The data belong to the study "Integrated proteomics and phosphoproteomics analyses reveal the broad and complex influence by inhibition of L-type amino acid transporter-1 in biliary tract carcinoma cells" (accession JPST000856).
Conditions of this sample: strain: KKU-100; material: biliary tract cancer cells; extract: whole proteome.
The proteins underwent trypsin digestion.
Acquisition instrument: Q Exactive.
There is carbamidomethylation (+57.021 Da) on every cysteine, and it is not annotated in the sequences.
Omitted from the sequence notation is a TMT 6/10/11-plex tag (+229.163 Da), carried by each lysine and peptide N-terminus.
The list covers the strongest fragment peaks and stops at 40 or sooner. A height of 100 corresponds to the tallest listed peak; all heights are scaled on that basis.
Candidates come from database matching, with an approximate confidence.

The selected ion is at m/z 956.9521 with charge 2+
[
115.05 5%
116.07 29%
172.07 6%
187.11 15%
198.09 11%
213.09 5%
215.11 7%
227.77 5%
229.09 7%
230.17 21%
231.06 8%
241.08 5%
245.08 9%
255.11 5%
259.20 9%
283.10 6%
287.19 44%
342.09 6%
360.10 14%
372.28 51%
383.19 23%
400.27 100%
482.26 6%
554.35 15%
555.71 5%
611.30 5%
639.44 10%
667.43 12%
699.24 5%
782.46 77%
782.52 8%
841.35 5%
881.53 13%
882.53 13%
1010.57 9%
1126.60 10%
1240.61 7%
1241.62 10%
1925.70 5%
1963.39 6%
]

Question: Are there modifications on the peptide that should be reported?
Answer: Nope.

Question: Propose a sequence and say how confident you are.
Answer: GIPGLDVEDDEEGGGGAP (99%)

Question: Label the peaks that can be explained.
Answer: 116.07: y_1, 187.11: y_2, 287.19: b_1, 400.27: b_2, 554.35: b_4, 667.43: b_5, 782.46: b_6, 881.53: b_7, 1010.57: b_8, 259.20: a_1, 372.28: a_2, 639.44: a_5, 115.05: int(GG), 172.07: int(GGG), 229.09: int(GGGG), 231.06: int(DD), 245.08: int(ED), 342.09: int(EDD-H2O), 360.10: int(EDD), 383.19: int(PGLD), 482.26: int(PGLDV), 611.30: int(PGLDVE), 230.17: cleaved tag, 882.53: b_7 iso1

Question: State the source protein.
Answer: A-kinase anchor protein 8-like (AKAP8L, Q9ULX6), residues 629 to 646.

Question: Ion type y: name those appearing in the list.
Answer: y1 and y2.